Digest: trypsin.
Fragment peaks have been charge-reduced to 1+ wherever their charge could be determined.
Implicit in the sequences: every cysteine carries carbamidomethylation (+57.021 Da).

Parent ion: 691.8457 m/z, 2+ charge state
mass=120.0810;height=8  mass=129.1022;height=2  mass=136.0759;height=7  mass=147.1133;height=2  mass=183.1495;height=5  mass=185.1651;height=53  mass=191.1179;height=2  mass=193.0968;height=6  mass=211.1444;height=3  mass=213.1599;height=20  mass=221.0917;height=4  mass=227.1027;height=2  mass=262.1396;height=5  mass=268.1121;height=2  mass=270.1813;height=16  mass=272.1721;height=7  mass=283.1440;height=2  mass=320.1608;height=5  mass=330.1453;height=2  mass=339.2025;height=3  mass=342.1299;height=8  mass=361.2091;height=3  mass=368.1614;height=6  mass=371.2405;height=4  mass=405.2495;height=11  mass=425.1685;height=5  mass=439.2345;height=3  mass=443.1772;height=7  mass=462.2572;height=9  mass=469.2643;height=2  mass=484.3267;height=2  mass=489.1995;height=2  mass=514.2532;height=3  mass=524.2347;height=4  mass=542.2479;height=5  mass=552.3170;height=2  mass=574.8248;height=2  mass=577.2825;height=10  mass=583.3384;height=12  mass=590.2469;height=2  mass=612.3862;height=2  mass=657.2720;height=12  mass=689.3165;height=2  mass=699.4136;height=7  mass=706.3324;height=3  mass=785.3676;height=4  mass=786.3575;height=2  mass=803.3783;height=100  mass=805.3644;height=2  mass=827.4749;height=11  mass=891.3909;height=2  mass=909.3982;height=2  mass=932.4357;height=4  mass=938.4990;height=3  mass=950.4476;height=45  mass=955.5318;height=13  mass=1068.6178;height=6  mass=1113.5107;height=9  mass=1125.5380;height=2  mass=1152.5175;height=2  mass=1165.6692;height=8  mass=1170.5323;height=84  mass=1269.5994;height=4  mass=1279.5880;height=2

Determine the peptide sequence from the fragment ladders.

The uncharged mass of the precursor at m/z 691.8457 (2+) is 1381.677 Da.

y series (read from the C-terminus; start 19.018, water plus a proton):
y1 147.1133: +128.0955 = K
y2 262.1396: +115.0263 = D
y3 361.2091: +99.0695 = V
y4 462.2572: +101.0481 = T
y5 577.2825: +115.0253 = D
y6 706.3324: +129.0499 = E
y7 803.3783: +97.0459 = P
y8 950.4476: +147.0693 = F
y9 1113.5107: +163.0631 = Y
y10 1170.5323: +57.0216 = G
y11 1269.5994: +99.0671 = V
Step from the final y ion to the whole peptide (MH+): 113.08 = L/I

b series, read from the N-terminus, starting from a proton (1.007):
b2 213.1599: +212.1526 = perhaps L/I + V (order unknown)
b3 270.1813: +57.0214 = G

The match is LVGYFPEDTVDK (calculated mass 1381.677 Da). The mass differences alone cannot distinguish L from I.

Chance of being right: 99%
Explained peaks: 147.1133: y1, 262.1396: y2, 361.2091: y3, 462.2572: y4, 577.2825: y5, 706.3324: y6, 803.3783: y7, 950.4476: y8, 1113.5107: y9, 1170.5323: y10, 1269.5994: y11, 213.1599: b2, 270.1813: b3, 129.1022: y1-H2O, 785.3676: y7-H2O, 786.3575: y7-NH3, 932.4357: y8-H2O, 1152.5175: y10-H2O, 185.1651: a2, 193.0968: internal GY-CO, 221.0917: internal GY, 227.1027: internal PE, 320.1608: internal VGY, 342.1299: internal PED, 368.1614: internal GYF, 443.1772: internal PEDT, 489.1995: internal FPED, 542.2479: internal PEDTV, 657.2720: internal PEDTVD, 120.0810: Imm-F, 136.0759: Imm-Y